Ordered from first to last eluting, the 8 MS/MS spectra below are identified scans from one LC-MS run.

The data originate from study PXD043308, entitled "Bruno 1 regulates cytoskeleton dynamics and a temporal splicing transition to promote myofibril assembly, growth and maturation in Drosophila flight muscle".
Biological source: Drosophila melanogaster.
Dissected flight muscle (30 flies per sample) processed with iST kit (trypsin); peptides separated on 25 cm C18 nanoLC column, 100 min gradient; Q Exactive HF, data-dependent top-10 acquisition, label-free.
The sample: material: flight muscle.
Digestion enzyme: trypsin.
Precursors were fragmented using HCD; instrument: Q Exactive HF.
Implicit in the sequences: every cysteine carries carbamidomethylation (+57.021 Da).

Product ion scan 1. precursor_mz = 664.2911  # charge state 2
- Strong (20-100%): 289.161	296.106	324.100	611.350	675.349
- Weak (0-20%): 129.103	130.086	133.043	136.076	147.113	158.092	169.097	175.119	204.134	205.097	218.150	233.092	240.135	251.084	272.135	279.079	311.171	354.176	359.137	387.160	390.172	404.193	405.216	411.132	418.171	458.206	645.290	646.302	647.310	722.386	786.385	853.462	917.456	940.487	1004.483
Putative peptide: CYSNQPNM(ox)VAK [99%]
Explained intensity: 56%
Matched peaks: a2 = 296.106, y6 = 675.349, y6-CH4SO = 611.350, b2 = 324.100, y9 = 1004.483, y9-CH4SO = 940.487, a1 = 133.043, y1 = 147.113, y2 = 218.150, imm(Y) = 136.076, b3 = 411.132, y1-H2O = 129.103, internal PNM(ox) = 359.137, y7-NH3 = 786.385, y1-NH3 = 130.086, y8 = 917.456, internal PNM(ox)V = 458.206

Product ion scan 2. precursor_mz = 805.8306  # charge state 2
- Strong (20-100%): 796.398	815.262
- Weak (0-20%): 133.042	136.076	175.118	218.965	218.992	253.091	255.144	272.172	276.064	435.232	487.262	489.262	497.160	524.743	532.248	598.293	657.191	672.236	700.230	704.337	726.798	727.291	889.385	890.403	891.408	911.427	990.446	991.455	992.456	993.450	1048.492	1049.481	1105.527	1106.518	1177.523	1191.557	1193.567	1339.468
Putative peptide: SACDEHDPTYYPR [99%]
Explained intensity: 59%
Matched peaks: y6 = 796.398, b7 = 815.262, y7 = 911.427, y2 = 272.172, y11++ = 726.798, y8 = 1048.492, y3 = 435.232, imm(C(cam)) = 133.042, y1 = 175.118, internal CD = 276.064, b6 = 700.230, internal HD = 253.091, a6 = 672.236, y2-NH3 = 255.144, internal DEHD = 497.160, y8++ = 524.743, y4 = 598.293, y9 = 1177.523, b11 = 1339.468, imm(Y) = 136.076

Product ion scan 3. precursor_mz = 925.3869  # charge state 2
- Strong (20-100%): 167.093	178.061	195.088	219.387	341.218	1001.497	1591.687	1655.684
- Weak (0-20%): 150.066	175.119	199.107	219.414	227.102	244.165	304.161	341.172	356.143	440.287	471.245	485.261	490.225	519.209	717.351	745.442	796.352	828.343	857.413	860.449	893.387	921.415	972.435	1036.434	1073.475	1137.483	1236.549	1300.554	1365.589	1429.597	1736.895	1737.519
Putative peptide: GHPEEYTDGM(ox)NLGEER [99%]
Explained intensity: 57%
Matched peaks: b2 = 195.088, y14-CH4SO = 1591.687, y14 = 1655.684, a2 = 167.093, y8-CH4SO = 857.413, internal PEE = 356.143, y8 = 921.415, y14++ = 828.343, y14-CH4SO++ = 796.352, y9 = 1036.434, y2 = 304.161, y11-CH4SO = 1236.549, y4 = 490.225, precursor-CH4SO++ = 893.387, y12-CH4SO = 1365.589, y11 = 1300.554, y10 = 1137.483, y1 = 175.119, y12 = 1429.597, internal PEEY = 519.209, y9-CH4SO = 972.435, y6 = 717.351

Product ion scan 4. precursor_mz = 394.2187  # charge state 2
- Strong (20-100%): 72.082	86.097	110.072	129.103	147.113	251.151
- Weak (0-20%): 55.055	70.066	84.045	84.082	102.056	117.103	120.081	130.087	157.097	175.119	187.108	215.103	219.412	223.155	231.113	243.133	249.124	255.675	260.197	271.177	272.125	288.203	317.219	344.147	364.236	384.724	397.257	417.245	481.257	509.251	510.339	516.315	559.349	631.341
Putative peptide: GVDVELR [99%]
Explained intensity: 55%
Matched peaks: a2 = 129.103, imm(V) = 72.082, imm(L/I) = 86.097, y2 = 288.203, b2 = 157.097, y5 = 631.341, y1 = 175.119, y4 = 516.315, y3 = 417.245, imm(E-H2O) = 84.045, imm(E) = 102.056, internal VD-CO = 187.108, b3 = 272.125, internal DVE = 344.147, y2-NH3 = 271.177, internal VD = 215.103, internal EL = 243.133

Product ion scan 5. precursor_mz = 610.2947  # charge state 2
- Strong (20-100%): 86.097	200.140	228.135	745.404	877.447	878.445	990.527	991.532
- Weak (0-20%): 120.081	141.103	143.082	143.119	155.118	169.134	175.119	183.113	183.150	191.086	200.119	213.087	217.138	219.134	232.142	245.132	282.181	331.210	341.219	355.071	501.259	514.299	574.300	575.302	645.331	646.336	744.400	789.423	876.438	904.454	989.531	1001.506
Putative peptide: SMPDFQELPR [99%]
Explained intensity: 18%
Matched peaks: imm(L/I) = 86.097, y8 = 1001.506, y6 = 789.423, y8++ = 501.259, y1 = 175.119, y7 = 904.454, a2 = 191.086, imm(F) = 120.081, y4 = 514.299

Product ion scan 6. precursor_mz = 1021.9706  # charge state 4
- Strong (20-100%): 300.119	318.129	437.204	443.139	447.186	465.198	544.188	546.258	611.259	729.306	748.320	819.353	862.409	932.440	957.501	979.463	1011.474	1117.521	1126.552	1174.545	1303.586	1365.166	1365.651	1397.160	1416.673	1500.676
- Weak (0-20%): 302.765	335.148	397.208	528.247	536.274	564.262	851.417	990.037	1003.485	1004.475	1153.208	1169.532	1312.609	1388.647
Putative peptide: STEFVPDDDTGKPPEFITSPFDM(ox)VIGENALAHFECR [90%]
Explained intensity: 66%
Matched peaks: y11 = 1303.586, b4 = 465.198, b3-H2O = 300.119, y24++ = 1397.160, b3 = 318.129, y12 = 1416.673, y5 = 748.320, y6 = 819.353, y31+++ = 1174.545, y7 = 932.440, internal PDDD = 443.139, b4-H2O = 447.186, y4 = 611.259, y17-CH4SO++ = 979.463, y9 = 1117.521, y17++ = 1011.474, a4 = 437.204, b5-H2O = 546.258, internal PDDDT = 544.188, y8 = 1003.485, y2 = 335.148, b5 = 564.262, a5 = 536.274, y24-NH3++ = 1388.647

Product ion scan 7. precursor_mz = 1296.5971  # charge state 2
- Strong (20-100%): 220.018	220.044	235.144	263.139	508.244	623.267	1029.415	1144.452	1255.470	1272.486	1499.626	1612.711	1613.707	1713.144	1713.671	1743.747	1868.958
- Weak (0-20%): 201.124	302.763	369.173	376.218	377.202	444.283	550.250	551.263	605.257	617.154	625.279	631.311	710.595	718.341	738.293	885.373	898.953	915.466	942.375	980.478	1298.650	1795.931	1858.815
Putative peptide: VYLSADSLMLNIQDSGFDDMTEK [99%]
Explained intensity: 59%
Matched peaks: y13 = 1499.626, b2 = 263.139, y5 = 623.267, y9 = 1029.415, y14 isotope = 1613.707, y10 = 1144.452, y14 = 1612.711, a2 = 235.144, y15 = 1743.747, y11 = 1272.486, y11-NH3 = 1255.470, y4 = 508.244, y6 = 738.293, b7-H2O = 718.341, internal LS = 201.124, y3 = 377.202, y8 = 942.375, y5-H2O = 605.257, b9 = 980.478, y7 = 885.373, b3 = 376.218, b6-H2O = 631.311

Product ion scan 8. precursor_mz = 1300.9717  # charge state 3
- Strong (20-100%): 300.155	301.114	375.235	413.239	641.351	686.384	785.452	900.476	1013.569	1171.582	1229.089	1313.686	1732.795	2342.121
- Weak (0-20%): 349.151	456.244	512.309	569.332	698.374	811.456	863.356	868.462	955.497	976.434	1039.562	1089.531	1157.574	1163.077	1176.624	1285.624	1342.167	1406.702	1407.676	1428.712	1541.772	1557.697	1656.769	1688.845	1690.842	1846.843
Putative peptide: GYQGDPSSALLELLDPEQNANFLDHYLDVPVDLSR [99%]
Explained intensity: 72%
Matched peaks: y20++ = 1171.582, y6 = 686.384, y7 = 785.452, y3 = 375.235, y11 = 1313.686, y20 = 2342.121, internal QGD = 301.114, y21++ = 1229.089, y8 = 900.476, y9 = 1013.569, y10 = 1176.624, y12 = 1428.712, y22++ = 1285.624, y30++ = 1690.842, y23++ = 1342.167, internal PSSAL = 456.244, y20-NH3++ = 1163.077, b30++ = 1656.769, b10 = 976.434, b3 = 349.151, internal PSSALL = 569.332, y24++ = 1406.702, y13 = 1541.772, b9 = 863.356, b11 = 1089.531, y14 = 1688.845
Probable co-eluting peptide: DALLVEINPYAEDAMSGFFALDAK, 2+, precursor 1300.63. Ions: b3 = 300.155, b4 = 413.239, b5 = 512.309, b6 = 641.351, y16 = 1732.795, y17 = 1846.843